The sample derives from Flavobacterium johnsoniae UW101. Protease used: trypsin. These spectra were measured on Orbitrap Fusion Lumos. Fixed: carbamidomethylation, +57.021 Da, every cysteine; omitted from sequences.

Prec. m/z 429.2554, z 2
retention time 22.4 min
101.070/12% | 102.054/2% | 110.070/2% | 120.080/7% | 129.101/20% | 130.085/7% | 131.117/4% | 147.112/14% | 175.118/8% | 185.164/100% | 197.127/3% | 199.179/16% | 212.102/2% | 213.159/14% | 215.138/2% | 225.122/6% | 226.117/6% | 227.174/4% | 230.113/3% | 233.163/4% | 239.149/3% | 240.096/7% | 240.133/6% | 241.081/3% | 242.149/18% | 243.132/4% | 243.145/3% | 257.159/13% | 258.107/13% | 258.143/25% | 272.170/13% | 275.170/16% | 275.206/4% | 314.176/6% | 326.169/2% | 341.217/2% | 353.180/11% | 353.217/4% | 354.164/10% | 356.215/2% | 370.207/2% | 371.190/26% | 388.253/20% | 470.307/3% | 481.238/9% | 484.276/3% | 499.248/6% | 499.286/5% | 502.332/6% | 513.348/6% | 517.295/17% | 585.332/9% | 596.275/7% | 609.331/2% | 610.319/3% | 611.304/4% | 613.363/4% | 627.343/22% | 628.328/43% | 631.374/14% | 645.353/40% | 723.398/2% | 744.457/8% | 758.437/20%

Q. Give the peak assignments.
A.
101.07  immonium Q
102.05  immonium E
129.10  y1-H2O
130.09  y1-NH3
147.11  y1
185.16  a2
213.16  b2
215.14  internal-EL-CO
225.12  internal-EL-H2O
230.11  internal-QE-CO
240.10  internal-QE-H2O
242.15  internal-IQ
243.13  internal-EL
257.16  y2-H2O
258.11  internal-QE
258.14  y2-NH3
275.17  y2
314.18  y5-H2O^2
341.22  b3
353.18  internal-IQE-H2O
371.19  internal-IQE
388.25  y3
484.28  internal-IQEL
499.25  internal-QELQ
499.29  y4-H2O
517.30  y4
627.34  y5-H2O
628.33  y5-NH3
645.35  y5
758.44  y6

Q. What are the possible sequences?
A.
- VIQELQK [99%]
Likely also present: LLELNKK, 2+, precursor 429.27. Ions: b2 227.17, y2 275.21, b3 356.22, y4 502.33, y5 631.37, y6 744.46